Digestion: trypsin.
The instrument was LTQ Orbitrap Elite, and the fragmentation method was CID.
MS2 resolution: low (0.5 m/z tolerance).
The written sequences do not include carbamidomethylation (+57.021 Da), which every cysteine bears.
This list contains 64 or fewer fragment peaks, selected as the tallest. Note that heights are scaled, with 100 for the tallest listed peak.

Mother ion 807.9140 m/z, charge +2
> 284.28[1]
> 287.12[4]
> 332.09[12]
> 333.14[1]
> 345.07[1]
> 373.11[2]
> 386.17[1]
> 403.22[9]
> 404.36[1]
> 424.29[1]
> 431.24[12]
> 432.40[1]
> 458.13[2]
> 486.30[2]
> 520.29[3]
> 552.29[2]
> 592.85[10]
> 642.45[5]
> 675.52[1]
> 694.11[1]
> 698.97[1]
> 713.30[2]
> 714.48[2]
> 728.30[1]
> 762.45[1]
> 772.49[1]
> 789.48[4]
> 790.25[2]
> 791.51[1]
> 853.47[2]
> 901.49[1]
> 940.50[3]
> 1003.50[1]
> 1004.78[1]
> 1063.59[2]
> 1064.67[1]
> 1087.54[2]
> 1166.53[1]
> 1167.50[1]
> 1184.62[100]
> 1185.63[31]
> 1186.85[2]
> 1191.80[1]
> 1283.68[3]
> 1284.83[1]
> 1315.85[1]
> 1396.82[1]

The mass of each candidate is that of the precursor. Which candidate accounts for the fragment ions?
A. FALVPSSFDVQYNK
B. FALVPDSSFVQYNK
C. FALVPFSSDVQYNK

Answer: C
Matched b and y fragment ions: 13 for A, 14 for B and 17 for C.

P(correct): 99%
Ions assigned:
1184.62 y10
1185.63 y10 iso1
431.24 b4
332.09 b3
592.85 y10^2+
403.22 a4
642.45 y11^2+
940.50 y8
1283.68 y11
552.29 y4
1063.59 b10
1284.83 y11 iso1
432.40 b4 iso1
424.29 y3
762.45 b7
1064.67 b10 iso1